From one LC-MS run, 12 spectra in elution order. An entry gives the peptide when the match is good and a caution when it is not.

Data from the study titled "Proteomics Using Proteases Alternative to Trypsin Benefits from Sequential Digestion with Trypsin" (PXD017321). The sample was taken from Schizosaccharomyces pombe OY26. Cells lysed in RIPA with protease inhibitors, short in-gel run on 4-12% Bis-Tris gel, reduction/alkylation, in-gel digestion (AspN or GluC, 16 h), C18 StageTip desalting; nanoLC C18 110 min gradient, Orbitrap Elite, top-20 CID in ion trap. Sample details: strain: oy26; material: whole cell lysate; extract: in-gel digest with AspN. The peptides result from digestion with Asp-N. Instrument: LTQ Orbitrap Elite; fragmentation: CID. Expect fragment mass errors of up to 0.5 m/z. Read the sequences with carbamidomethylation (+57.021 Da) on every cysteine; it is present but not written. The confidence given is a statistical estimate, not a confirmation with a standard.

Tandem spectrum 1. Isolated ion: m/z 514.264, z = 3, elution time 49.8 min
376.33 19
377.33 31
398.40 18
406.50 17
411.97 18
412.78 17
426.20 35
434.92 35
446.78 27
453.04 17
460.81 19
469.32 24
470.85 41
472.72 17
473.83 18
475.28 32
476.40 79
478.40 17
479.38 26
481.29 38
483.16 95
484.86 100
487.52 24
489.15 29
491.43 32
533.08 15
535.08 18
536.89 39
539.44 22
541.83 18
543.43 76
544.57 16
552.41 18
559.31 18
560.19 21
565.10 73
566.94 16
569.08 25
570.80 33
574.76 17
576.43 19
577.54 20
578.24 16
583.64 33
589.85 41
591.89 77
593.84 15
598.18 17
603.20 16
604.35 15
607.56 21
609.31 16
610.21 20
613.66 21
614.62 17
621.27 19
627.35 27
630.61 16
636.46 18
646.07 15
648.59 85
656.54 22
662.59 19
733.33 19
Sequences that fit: unknown

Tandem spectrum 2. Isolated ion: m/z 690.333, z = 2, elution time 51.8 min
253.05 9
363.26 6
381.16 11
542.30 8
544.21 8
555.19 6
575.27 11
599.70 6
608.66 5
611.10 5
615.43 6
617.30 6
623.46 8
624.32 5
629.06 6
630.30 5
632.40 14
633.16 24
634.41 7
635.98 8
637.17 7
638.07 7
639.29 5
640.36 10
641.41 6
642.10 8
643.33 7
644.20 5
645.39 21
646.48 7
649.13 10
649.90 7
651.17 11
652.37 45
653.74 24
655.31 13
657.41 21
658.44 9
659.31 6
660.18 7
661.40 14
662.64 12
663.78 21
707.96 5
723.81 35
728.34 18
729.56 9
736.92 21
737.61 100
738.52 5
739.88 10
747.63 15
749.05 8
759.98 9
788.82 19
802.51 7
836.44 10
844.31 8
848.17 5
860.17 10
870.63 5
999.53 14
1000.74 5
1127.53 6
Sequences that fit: no peptide assigned

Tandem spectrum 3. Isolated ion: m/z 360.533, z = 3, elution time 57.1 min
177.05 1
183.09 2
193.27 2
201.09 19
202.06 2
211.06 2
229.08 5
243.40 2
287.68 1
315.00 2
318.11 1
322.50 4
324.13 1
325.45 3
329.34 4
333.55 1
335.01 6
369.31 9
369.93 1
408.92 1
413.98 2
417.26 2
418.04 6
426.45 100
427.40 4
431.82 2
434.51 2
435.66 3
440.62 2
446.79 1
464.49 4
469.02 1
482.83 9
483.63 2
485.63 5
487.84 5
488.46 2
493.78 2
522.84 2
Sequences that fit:
#1 DLNYRKLTG	very strong, 98%
Share of listed intensity explained: 55%
Protein match: Damage-control phosphatase SPAC806.04c (SPAC806.04c, Q9UT55)
Annotated peaks:
  426.45 y7^2
  482.83 y8^2
  369.31 y6^2
  229.08 b2

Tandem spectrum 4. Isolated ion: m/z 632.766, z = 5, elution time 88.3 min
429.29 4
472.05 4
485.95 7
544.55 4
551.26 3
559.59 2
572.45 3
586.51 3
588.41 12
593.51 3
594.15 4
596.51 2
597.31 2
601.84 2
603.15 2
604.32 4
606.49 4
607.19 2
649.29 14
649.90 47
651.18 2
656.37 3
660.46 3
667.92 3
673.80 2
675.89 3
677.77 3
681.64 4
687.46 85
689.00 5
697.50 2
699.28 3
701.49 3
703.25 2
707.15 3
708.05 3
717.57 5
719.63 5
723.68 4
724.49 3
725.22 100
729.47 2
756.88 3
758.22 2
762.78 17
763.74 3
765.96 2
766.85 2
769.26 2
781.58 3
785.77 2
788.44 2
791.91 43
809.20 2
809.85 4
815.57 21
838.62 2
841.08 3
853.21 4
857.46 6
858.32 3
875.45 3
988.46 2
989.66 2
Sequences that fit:
#1 DAKSTTLASLLLLASLHNRRIHITNVSSK	strong, 90%
Share of listed intensity explained: 59%
Protein match: Multifunctional protein ura1 (ura1, Q09794)
Annotated peaks:
  725.22 y19^3
  687.46 y18^3
  791.91 y21^3
  815.57 y22^3
  762.78 y20^3
  649.29 y17^3
  588.41 y15^3
  604.32 b6
  875.45 b9
  988.46 b10
  788.44 b8

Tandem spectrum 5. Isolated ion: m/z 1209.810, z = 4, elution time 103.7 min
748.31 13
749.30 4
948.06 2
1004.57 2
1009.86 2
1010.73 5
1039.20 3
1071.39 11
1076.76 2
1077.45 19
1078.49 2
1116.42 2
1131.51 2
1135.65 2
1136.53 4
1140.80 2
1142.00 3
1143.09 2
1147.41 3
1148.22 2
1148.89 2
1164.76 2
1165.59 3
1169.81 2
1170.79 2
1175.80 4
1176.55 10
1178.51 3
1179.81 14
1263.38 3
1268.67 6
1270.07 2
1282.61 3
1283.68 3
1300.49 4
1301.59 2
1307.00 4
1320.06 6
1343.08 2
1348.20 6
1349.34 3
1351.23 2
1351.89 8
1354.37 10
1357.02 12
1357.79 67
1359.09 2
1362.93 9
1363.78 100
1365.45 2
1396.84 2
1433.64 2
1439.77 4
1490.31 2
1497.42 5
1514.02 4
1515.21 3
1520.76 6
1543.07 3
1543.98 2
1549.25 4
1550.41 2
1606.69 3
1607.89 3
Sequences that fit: unknown

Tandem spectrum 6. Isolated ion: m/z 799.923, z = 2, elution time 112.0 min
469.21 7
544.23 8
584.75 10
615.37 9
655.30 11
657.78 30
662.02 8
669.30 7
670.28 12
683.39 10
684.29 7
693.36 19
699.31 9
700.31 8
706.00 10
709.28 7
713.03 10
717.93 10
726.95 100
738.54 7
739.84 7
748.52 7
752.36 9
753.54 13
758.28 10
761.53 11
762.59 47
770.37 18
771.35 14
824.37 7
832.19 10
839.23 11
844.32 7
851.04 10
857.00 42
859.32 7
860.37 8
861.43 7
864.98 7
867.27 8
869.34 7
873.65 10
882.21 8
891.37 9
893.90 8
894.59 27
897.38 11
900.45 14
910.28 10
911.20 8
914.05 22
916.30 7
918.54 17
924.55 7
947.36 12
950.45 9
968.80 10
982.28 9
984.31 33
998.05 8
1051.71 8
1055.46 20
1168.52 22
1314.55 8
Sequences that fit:
#1 DVREQAVWALGNIAG	strong, 90%
Share of listed intensity explained: 30%
Protein match: Importin subunit alpha-1 (cut15, O14063)
Annotated peaks:
  726.95 b13^2
  762.59 b14^2
  984.31 b8
  1168.52 b10
  1055.46 b9
  900.45 y9
  699.31 b6
  615.37 y7
  544.23 y6

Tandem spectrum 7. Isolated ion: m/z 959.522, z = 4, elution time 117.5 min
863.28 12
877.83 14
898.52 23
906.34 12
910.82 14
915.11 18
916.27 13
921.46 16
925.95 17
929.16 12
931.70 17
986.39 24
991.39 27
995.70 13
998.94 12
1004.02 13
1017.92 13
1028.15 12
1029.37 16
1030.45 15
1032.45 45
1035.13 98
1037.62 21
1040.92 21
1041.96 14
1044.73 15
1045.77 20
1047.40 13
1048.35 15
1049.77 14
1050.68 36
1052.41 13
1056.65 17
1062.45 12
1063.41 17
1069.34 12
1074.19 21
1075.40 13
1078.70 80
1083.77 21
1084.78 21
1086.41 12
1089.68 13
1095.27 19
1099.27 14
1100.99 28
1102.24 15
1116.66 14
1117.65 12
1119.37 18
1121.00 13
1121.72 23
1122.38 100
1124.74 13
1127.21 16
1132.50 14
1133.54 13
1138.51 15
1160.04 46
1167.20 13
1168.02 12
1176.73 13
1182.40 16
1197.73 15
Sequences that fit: no confident match

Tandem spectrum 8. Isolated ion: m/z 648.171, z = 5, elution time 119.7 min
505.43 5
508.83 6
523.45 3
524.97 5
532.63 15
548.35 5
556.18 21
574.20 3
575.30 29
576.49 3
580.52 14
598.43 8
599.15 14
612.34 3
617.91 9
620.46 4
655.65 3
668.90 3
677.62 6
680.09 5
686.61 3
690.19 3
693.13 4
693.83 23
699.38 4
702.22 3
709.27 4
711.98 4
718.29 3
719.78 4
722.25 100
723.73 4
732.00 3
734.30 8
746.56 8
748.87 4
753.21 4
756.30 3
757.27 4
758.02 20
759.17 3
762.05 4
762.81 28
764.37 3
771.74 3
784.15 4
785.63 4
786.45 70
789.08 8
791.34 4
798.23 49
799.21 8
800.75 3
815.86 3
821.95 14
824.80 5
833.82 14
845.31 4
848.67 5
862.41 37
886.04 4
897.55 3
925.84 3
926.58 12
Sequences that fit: no confident match

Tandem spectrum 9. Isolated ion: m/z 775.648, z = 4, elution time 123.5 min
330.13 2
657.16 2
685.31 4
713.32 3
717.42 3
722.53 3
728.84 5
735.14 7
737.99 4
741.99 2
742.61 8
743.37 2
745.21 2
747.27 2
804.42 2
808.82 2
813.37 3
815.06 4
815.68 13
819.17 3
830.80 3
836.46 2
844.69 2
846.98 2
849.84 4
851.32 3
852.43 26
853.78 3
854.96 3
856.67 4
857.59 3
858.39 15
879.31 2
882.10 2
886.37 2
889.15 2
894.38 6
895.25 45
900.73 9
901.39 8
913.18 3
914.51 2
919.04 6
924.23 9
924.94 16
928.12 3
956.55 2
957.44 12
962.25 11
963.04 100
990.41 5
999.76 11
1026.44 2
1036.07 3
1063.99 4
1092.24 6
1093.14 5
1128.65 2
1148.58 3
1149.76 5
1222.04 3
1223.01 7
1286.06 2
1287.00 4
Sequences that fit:
#1 DVDAQQFINAYAAFLKRSGKMTTPQWI	very strong, 99%
Share of listed intensity explained: 13%
Protein match: Small ribosomal subunit protein eS19B (rps1902, P79016)
Annotated peaks:
  858.39 y7-18
  999.76 y17^2
  924.23 y24^3
  900.73 y23^3
  1092.24 y19^2
  330.13 b3
  804.42 b7
  846.98 y14^2
  657.16 b6

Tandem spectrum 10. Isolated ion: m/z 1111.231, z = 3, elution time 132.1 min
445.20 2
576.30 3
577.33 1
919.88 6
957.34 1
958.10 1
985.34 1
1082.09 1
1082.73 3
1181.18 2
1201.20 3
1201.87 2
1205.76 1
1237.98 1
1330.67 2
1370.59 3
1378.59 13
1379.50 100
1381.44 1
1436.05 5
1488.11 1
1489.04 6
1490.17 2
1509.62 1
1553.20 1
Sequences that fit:
#1 DLSFIPWNYNLGGLFGEGKFSFKEEVPQL	weak, 60%
#2 anything else	weak, 40%
Annotated peaks:
  1378.59 y24^2
  576.30 b5
  445.20 b4-18
  577.33 b5 13C

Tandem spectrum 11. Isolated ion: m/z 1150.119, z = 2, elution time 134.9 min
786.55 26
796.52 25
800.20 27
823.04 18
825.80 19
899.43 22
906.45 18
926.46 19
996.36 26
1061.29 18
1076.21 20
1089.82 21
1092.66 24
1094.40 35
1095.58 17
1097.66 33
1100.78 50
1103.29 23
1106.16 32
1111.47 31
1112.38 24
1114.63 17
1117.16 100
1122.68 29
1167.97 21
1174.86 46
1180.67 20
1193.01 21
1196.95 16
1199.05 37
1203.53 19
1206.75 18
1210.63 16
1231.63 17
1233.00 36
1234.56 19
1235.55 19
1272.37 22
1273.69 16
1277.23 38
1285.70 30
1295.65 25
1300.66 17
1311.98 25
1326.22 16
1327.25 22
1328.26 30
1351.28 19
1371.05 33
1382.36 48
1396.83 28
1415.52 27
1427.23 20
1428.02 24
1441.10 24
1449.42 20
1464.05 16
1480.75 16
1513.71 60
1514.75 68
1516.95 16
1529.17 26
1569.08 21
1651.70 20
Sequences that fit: unknown

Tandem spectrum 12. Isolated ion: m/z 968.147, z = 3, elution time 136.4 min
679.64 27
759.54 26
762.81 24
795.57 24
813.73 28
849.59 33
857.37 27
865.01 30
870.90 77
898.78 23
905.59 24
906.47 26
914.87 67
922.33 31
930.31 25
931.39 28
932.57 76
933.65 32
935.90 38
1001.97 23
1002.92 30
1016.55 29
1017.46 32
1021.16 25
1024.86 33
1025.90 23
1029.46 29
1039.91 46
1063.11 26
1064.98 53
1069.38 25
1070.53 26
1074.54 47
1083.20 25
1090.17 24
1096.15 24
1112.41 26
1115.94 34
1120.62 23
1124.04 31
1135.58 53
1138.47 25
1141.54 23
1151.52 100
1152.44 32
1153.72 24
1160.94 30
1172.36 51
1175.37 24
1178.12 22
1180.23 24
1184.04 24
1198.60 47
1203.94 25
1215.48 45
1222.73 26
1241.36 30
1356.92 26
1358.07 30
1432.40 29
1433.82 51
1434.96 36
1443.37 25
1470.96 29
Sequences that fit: no peptide assigned